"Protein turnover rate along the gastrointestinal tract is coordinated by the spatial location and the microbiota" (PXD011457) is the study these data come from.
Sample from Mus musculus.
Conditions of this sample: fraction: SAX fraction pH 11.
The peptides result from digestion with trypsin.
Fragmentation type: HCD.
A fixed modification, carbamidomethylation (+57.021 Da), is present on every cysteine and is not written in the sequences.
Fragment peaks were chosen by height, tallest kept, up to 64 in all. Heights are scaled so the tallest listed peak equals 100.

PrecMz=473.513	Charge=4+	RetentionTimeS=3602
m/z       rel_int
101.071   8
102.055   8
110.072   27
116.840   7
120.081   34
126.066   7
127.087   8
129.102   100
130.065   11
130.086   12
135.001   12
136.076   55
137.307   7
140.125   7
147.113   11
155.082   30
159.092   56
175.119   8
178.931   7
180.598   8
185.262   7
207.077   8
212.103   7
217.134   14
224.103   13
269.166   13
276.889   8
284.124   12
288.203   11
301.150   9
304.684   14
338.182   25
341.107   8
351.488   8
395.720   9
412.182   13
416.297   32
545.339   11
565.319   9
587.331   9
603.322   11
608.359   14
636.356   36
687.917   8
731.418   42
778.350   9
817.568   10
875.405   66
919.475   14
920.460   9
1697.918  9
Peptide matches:
#1 GHRTIAPGEQIWEIRK, 0.99
Modified residues: none
Monoisotopic mass: 1890.0224 Da
Matched intensity: 46%
Backbone bonds with an ion: 8 of 15
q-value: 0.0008
From protein: Polypeptide N-acetylgalactosaminyltransferase 3 (Galnt3, P70419)
Position in protein: 578-593
Observed mass: 1890.023 Da
Order taken from the database: G1-I5, P7-G8, Q10-I11, I14-R15
Matched peaks: y1 = 147.113 | y3 = 416.297 | y4 = 545.339 | y5 = 731.418 | b5 = 565.319 | b6 = 636.356 | b8 2+ = 395.720 | b9 = 919.475 | y1-H2O = 129.102 | y1-NH3 = 130.086 | a6 = 608.359 | int. PGE = 284.124 | int. PGEQ = 412.182 | imm. Q = 101.071 | imm. E = 102.055 | imm. H = 110.072 | imm. W = 159.092